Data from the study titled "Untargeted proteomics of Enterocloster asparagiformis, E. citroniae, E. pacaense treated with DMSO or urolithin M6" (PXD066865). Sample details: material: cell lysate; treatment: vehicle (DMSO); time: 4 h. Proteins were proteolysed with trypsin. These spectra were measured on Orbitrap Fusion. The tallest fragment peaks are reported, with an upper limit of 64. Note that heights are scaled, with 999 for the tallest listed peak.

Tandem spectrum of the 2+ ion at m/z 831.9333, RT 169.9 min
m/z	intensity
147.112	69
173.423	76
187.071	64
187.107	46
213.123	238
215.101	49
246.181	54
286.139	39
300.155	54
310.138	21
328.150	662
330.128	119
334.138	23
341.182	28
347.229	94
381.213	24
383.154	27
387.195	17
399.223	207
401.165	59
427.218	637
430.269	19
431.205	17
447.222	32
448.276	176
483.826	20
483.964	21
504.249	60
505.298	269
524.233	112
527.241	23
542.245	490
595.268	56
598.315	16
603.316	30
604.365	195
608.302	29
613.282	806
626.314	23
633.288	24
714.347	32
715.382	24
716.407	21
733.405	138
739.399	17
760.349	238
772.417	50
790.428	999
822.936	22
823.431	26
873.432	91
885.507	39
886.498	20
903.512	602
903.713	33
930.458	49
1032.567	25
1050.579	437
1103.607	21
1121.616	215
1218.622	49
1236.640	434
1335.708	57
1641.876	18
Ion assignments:
ion	m/z
y1	147.112
y2	246.181
y3	347.229
y4	448.276
y5	505.298
y6	604.365
y7	733.405
y8	790.428
y9	903.512
y10	1050.579
y11	1121.616
y12	1236.640
y13	1335.708
b2	213.123
b3	328.150
b4	427.218
b5	542.245
b6	613.282
b7	760.349
b8	873.432
b9	930.458
y4-H2O	430.269
y8-H2O	772.417
y9-H2O	885.507
y10-H2O	1032.567
y11-H2O	1103.607
y12-H2O	1218.622
b3-H2O	310.138
b5-H2O	524.233
b6-H2O	595.268
a3	300.155
a4	399.223
internal AD	187.071
internal DV-CO	187.107
internal DV	215.101
internal ADV	286.139
internal DVD	330.128
internal DAF	334.138
internal ADVD	401.165
internal DAFL	447.222
Leading candidate: (fo)-LADVDAFLGEVGTTVK - 90%
Molecular formula: C74H119N17O26
Calculated mass: 1661.8512 Da
Error: +0.5 ppm
Protein: Glucan-binding YG repeat protein (ABID13_002364, A0ABV2FXG7)
Position in protein: 485-500
Species: Enterocloster citroniae